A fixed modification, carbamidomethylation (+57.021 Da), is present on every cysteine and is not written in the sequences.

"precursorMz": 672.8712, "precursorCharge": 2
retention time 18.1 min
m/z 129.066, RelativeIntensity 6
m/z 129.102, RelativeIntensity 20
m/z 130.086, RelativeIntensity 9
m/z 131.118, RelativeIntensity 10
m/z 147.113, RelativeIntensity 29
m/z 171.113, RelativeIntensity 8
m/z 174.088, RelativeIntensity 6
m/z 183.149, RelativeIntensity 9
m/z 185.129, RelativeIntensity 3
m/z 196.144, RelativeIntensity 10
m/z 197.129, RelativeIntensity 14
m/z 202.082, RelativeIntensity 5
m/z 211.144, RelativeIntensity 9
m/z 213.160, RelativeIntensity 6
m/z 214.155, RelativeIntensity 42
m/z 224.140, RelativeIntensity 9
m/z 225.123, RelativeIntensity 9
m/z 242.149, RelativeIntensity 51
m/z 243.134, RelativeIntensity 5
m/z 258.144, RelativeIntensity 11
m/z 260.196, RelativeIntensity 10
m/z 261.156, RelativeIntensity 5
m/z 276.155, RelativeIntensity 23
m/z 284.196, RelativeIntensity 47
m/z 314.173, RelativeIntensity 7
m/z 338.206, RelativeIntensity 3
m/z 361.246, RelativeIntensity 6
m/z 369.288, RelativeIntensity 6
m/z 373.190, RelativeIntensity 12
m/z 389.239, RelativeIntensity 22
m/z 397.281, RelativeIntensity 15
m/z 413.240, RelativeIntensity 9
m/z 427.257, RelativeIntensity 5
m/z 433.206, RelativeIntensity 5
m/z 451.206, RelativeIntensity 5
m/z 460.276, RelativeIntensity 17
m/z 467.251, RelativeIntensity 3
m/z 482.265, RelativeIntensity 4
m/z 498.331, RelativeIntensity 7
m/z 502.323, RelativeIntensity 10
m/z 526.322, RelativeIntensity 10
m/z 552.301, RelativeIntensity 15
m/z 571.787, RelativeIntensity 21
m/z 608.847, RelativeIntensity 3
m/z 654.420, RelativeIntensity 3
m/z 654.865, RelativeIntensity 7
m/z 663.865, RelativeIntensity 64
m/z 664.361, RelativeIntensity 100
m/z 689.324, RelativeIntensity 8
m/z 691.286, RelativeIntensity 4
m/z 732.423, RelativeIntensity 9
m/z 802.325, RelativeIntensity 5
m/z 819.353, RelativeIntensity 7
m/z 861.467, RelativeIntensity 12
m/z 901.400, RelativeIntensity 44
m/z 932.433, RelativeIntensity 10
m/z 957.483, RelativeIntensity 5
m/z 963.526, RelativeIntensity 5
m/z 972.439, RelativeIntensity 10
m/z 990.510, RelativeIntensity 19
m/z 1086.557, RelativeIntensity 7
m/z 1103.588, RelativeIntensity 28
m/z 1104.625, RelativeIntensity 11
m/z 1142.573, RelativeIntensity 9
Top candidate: QILEENKETLK
ID confidence: firm
Not ruled out: none found
Modifications: none; Chemical formula: C58H101N15O21; Intensity explained: 51%; Bond coverage: 8 of 10; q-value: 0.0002; Organism: Nezara viridula
Identified fragments: y1-H2O at 129.102, y1-NH3 at 130.086, y1 at 147.113, a2 at 214.155, b2-H2O at 224.140, b2-NH3 at 225.123, b2 at 242.149, int LE at 243.134, int KE at 258.144, y2 at 260.196, b3-NH3 at 338.206, y3 at 361.246, b4-NH3 at 467.251, y9++ at 552.301, y10++ at 608.847, prec-H2O++ at 663.865, prec-NH3++ at 664.361, y6 at 732.423, y7 at 861.467, y8 at 990.510, y9-NH3 at 1086.557, y9 at 1103.588
Apparently also in the isolation window: IQMAPDSGGTPDR [z=2] - b3 at 373.190, y7 at 689.324, y9 at 901.400, y10 at 972.439

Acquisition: Sample: Nezara viridula. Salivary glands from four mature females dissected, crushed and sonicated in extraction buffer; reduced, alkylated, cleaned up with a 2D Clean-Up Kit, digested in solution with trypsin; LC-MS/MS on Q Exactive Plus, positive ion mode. Sample conditions: material: salivary glands; sex and stage: mature female; extract: soluble protein extract, trypsin digest. Protease for the digest: trypsin. MS used: Q Exactive Plus.